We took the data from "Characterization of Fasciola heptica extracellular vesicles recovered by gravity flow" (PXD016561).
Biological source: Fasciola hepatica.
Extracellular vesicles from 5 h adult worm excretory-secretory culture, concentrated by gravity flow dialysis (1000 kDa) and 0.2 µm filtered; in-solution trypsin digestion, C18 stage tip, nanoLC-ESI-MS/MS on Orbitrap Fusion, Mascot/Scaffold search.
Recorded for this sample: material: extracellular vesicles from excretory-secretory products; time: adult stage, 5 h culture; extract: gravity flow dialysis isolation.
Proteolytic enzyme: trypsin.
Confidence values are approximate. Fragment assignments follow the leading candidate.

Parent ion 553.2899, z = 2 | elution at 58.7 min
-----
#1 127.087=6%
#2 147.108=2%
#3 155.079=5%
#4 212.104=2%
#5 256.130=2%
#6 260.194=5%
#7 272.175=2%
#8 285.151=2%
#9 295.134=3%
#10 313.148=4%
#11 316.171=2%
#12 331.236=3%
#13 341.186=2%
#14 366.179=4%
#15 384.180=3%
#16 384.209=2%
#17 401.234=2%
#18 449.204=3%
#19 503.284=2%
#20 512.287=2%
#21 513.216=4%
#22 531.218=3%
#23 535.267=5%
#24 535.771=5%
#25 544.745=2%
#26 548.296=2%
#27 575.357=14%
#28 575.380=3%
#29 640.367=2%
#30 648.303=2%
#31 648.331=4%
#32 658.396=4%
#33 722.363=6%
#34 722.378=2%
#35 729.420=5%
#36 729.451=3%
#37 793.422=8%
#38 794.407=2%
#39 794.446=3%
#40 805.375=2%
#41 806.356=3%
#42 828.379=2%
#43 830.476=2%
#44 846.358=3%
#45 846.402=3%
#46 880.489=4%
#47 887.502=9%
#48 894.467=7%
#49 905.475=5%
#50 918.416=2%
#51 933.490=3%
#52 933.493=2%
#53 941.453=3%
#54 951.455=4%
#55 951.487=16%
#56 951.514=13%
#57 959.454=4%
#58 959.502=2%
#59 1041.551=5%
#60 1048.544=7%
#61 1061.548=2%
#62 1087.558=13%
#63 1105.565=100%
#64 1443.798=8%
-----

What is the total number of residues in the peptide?
11 amino acid residues.

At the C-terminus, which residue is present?
Lysine (K).

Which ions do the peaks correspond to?
1105.57 → parent
951.49 → y9
575.36 → y5
793.42 → y7
1048.54 → y10
894.47 → y8
127.09 → a2
155.08 → b2
729.42 → y7-64
260.19 → y2
513.22 → b6-18
313.15 → b4
366.18 → b5-18
959.45 → b10
331.24 → y3
933.49 → y9-18
531.22 → b6
384.18 → b5
295.13 → b4-18
846.36 → b9
941.45 → b10-18
212.10 → b3
722.38 → y6
828.38 → b9-18
285.15 → a4

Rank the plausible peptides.
GPGTAM(ox)PFALK 99%

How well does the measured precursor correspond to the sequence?
Compared with the calculated m/z (553.2892), the error amounts to +1.3 ppm.

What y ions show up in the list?
y2, y3, y5, y6, y7, y8, y9 and y10.